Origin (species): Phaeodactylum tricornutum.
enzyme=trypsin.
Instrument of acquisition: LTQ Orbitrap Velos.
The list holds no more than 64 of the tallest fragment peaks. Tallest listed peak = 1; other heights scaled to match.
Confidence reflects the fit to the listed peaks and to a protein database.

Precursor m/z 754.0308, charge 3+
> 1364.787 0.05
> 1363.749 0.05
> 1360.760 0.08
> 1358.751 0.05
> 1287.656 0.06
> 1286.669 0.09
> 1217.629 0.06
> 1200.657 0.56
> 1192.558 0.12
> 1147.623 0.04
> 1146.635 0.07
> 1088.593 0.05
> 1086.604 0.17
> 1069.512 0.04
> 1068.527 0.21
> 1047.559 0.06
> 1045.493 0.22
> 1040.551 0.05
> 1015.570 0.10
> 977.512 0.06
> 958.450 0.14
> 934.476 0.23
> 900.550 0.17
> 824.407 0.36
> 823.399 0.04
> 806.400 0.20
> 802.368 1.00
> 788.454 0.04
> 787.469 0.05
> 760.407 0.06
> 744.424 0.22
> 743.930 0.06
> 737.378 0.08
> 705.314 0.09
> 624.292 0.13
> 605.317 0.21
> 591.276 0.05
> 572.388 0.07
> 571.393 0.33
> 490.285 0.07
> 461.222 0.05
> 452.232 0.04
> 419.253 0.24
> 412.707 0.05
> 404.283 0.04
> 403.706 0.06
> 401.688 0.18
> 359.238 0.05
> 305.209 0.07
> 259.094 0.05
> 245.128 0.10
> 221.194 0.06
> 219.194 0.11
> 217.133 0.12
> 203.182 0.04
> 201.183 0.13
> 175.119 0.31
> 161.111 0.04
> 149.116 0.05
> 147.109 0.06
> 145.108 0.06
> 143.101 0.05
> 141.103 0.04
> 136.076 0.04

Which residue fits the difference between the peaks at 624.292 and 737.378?
The difference is 113.086, which corresponds to leucine or isoleucine (L/I), residue mass 113.084.

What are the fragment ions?
y(1) 175.119 | y(5) 591.276 | y(6) 705.314 | y(7) 802.368 | y(7)^2 401.688 | y(9) 958.450 | y(10) 1045.493 | y(11) 1192.558 | b(3) 624.292 | b(4) 737.378 | b(5) 824.407 | b(7) 1068.527 | b(5)-H2O 806.400

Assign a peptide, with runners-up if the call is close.
[iTRAQ8plex]-GM[Oxidation]DLSPFFSGVPNTAEDR
Match probability: 0.99

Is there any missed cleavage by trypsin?
None were missed.

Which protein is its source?
Glutamate synthase subunit alpha (PTTT1_LOCUS3076, A0A8J9RYG8), residues 205 to 222.

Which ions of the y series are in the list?
y1, y5, y6, y7, y9, y10 and y11.

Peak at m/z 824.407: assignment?
Ion b(5) is the peak at m/z 824.407: the first 5 residues (GMDLS), charge 1+.